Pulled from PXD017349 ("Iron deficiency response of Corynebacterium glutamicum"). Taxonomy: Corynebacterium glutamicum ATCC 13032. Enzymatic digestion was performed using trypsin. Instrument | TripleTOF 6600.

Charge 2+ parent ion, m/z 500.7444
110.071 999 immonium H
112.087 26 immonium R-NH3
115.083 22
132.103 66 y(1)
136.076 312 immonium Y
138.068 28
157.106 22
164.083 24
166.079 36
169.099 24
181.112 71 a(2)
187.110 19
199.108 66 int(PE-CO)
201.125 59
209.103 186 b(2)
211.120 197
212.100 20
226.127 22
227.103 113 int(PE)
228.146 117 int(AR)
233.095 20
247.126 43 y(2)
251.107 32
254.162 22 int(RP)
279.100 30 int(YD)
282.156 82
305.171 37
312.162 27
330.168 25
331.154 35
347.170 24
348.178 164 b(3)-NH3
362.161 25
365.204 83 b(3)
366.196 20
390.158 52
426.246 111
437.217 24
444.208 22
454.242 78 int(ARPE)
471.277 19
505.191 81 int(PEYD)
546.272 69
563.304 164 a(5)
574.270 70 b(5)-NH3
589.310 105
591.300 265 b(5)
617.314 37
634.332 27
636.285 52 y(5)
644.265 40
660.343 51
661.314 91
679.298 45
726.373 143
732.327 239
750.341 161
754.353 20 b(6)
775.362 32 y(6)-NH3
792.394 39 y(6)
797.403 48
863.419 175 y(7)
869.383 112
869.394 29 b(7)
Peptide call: HARPEYDI
Confidence: secure, 99%
Elemental formula: C44H65N13O14; Theoretical neutral mass: 999.4774 Da; Observed mass: 999.474 Da; Order taken from the database: P4-E5